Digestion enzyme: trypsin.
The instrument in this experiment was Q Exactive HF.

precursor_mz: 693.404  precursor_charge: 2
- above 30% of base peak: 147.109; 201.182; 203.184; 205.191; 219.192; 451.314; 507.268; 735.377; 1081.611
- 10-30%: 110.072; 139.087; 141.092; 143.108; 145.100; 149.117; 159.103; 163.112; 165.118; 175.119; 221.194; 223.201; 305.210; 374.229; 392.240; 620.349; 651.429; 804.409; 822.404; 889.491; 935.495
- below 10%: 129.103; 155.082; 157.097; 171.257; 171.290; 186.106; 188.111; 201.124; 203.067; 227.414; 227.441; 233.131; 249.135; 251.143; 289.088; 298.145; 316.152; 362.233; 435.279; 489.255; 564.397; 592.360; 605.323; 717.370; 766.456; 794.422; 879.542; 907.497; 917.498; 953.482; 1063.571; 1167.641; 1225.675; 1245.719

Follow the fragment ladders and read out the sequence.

Precursor m/z 693.404 at 2+ works out to 1384.793 Da neutral mass.

y series, C-terminal end first, starting from the mass of water plus a proton (19.018):
y1 451.314: +432.296 = K(+304.21)
y2 564.397: +113.083 = L/I
y3 651.429: +87.032 = S
y4 766.456: +115.027 = D
y5 879.542: +113.086 = L/I
Step from the final y ion to the whole peptide (MH+): 506.26 = perhaps D + S, after taking off the terminal +304.21 (order unknown)

b ions in order from the N-terminus, measured from a proton (1.007):
b1 392.240: +391.233 = S with the terminal +304.21
b2 507.268: +115.028 = D
b3 620.349: +113.081 = L/I
b4 735.377: +115.028 = D
b5 822.404: +87.027 = S
b6 935.495: +113.091 = L/I
From the last b ion to the whole peptide (MH+ - H2O): 432.30 = K(+304.21)

The peptide matched here is (itraq8)-SDLDSLK(itraq8); its mass is calculated as 1384.802 Da. The mass differences alone cannot distinguish L from I.

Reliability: high, 99%
Fragment matches:
- b2, 507.27
- b4, 735.38
- y1, 451.31
- b5, 822.40
- b1, 392.24
- y3, 651.43
- b3, 620.35
- whole tag, 305.21
- b6, 935.50
- a6, 907.50
- b4-H2O, 717.37
- b2-H2O, 489.26
- y5, 879.54
- a3, 592.36
- y2, 564.40
- y4, 766.46